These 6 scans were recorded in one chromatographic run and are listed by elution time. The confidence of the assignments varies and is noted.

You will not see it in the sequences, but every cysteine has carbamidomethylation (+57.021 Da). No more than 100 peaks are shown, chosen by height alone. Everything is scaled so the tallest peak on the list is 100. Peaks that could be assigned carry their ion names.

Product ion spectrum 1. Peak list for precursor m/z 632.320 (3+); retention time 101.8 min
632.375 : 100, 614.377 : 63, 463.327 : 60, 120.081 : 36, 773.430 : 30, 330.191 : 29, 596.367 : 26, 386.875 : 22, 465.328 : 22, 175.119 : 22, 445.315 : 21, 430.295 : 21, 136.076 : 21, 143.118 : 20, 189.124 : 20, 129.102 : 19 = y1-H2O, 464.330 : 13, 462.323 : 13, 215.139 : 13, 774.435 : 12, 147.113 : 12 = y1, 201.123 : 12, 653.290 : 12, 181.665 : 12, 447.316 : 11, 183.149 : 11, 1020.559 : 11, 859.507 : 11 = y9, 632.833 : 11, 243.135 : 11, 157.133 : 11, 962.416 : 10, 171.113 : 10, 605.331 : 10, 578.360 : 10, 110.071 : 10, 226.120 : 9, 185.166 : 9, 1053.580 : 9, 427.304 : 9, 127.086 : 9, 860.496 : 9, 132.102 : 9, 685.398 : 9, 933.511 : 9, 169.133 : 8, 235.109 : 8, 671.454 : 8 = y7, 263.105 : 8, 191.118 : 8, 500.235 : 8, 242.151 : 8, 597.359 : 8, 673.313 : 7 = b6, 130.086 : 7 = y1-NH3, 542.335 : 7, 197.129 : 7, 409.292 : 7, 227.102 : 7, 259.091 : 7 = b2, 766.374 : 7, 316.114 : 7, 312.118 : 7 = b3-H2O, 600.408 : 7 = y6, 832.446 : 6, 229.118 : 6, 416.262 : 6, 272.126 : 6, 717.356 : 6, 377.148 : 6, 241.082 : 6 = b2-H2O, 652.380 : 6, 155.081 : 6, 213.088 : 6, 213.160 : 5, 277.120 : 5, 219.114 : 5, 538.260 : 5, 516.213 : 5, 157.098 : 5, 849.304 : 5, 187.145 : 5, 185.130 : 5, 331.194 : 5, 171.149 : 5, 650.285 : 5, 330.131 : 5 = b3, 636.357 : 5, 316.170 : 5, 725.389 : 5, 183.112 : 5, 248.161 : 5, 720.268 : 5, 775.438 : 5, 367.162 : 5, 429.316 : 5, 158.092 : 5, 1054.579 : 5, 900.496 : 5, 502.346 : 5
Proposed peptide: EEAMLVGGSCGMAVVAALK isolated at M+2
ID confidence: fairly high, 90%
Modified residues: only the fixed ones
Matched intensity: 8%
Bonds covered: 7 of 18

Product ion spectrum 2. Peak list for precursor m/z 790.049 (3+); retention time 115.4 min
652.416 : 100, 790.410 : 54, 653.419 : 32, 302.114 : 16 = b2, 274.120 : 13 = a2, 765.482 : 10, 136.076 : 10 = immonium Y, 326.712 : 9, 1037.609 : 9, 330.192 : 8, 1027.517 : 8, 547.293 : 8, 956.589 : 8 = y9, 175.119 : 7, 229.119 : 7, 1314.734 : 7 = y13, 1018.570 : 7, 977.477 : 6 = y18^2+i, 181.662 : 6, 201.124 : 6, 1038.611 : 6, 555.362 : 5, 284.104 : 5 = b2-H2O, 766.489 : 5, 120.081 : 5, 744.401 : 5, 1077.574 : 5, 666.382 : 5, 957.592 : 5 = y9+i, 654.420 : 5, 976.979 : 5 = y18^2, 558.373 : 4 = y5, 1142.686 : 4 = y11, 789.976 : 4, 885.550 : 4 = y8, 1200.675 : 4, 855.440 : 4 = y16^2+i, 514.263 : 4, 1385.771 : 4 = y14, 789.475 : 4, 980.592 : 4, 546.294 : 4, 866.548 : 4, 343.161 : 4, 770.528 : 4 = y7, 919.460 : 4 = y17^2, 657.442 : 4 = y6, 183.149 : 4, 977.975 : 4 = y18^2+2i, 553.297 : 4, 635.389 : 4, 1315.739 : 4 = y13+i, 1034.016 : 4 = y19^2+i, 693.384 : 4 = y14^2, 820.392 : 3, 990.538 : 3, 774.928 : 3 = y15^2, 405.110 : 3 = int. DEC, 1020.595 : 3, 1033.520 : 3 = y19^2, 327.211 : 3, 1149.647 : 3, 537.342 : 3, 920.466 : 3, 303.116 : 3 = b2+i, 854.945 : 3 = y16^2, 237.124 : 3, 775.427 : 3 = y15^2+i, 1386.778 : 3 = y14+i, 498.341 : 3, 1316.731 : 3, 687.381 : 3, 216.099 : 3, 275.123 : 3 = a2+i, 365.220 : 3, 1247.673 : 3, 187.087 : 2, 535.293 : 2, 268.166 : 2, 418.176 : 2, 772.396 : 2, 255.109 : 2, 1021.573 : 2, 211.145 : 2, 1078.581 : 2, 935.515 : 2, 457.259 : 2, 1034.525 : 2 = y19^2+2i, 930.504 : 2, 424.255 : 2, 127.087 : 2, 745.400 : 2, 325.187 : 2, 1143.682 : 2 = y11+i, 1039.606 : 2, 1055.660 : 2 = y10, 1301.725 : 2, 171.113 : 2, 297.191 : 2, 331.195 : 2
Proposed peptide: DWIDECYAGDSVADIVAALRK isolated at M+1
ID confidence: high, 99%
Modified residues: only the fixed ones
Matched intensity: 25%
Bonds covered: 14 of 20

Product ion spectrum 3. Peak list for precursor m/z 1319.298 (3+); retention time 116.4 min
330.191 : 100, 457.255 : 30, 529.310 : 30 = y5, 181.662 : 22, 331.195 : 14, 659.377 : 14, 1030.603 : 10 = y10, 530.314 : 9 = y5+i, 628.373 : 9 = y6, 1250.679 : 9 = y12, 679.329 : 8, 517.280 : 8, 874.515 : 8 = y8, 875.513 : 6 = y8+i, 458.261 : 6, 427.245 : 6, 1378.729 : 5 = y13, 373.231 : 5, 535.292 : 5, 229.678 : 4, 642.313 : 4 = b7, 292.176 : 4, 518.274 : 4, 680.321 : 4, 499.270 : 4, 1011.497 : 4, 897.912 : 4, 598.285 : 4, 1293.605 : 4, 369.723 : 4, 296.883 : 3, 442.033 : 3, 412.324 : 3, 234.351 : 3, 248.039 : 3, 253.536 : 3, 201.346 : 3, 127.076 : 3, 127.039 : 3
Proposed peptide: AELAAEGMEESQIEDLIDDPEQYQGYGVFVVPVSAR isolated at M+1
ID confidence: low, 60%

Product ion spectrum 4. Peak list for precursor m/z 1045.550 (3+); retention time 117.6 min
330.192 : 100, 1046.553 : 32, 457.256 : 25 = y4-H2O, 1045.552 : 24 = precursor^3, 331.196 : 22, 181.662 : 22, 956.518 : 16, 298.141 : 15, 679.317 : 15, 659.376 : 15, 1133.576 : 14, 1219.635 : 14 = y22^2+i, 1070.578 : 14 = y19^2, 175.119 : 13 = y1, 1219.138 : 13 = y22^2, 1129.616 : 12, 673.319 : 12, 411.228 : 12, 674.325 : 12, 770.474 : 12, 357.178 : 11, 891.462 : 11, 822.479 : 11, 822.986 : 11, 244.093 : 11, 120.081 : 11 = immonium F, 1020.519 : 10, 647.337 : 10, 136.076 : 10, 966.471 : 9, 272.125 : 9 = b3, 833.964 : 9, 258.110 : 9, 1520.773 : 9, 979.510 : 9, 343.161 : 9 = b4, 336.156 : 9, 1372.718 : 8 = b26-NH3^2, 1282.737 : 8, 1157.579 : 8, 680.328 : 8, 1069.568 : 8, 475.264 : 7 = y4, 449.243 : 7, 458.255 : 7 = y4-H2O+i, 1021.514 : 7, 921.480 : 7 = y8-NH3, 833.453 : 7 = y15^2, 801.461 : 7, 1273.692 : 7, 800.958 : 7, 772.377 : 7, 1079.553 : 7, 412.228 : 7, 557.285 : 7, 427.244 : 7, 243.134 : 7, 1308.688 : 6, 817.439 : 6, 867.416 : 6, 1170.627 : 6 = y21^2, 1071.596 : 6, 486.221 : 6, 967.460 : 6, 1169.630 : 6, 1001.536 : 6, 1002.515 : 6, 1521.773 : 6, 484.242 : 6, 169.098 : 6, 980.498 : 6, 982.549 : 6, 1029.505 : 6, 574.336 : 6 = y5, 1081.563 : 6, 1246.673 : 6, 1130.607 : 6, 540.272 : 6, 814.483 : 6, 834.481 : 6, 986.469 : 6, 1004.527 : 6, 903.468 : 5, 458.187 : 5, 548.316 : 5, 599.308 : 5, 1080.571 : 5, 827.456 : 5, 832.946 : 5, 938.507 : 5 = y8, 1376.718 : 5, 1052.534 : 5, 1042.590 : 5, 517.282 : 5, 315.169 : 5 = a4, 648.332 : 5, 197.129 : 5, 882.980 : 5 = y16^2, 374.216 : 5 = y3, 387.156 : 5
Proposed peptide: VDGAIELPAELFDVPAN(+0.98)IALM(+15.99)HQVVTAQR
ID confidence: medium, 70%
Next best: VDGAIELPAELFDVP(+15.99)AN(+0.98)IALMHQVVTAQR [very low, 5%]

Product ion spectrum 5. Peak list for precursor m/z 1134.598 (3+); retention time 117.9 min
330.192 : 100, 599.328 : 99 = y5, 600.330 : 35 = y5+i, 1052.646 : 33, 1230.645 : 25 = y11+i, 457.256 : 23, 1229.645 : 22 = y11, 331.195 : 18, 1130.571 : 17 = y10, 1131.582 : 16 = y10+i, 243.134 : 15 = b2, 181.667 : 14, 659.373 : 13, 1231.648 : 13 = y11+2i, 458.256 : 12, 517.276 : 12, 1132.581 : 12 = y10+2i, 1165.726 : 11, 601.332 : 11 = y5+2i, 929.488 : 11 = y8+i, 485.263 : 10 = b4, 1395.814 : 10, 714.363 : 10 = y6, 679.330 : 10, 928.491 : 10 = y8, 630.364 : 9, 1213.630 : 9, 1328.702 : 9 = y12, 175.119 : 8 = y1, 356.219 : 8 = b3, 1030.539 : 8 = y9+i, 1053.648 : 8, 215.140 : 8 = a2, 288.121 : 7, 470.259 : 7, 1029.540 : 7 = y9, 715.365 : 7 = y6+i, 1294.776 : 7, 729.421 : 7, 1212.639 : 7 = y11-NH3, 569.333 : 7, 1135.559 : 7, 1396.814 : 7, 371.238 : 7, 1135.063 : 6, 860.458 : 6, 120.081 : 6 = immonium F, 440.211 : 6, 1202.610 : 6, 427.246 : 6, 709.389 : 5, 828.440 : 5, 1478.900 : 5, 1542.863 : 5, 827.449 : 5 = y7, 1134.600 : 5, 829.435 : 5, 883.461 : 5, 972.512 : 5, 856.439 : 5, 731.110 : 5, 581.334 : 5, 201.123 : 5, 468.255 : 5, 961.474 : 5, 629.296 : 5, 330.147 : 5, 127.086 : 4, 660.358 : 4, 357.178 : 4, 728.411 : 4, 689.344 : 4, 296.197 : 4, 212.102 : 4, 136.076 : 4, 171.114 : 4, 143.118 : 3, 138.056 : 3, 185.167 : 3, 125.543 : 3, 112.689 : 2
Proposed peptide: ELLELFNIDEQTLNTQGLVVTTTIDPQAQR isolated at M+2
ID confidence: fairly high, 85%
Modified residues: none
Matched intensity: 43%
Bonds covered: 12 of 29

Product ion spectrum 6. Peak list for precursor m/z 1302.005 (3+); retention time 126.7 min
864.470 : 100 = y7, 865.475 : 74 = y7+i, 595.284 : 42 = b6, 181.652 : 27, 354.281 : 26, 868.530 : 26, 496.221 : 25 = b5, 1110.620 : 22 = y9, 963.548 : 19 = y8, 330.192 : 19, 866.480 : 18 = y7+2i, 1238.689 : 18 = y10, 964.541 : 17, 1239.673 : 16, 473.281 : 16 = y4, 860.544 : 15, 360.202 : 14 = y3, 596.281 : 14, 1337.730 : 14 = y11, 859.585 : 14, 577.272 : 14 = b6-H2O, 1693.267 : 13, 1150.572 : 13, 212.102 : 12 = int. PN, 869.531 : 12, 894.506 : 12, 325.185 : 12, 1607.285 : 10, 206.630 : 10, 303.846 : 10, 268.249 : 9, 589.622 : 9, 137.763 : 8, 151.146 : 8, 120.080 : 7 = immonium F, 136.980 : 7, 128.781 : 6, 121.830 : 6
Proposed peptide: AGHTEVPSASVILDDPNLLFVNAGM(+15.99)VQFVPFFLGQR isolated at M+2
ID confidence: fairly high, 85%
Modified residues: oxidation on M25
Matched intensity: 55%
Bonds covered: 9 of 35

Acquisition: Origin (species): Mycobacterium tuberculosis H37Rv. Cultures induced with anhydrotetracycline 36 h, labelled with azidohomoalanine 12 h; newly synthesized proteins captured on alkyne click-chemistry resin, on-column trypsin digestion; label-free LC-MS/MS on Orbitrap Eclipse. Digestion enzyme: trypsin. The measurements were made on Orbitrap Eclipse.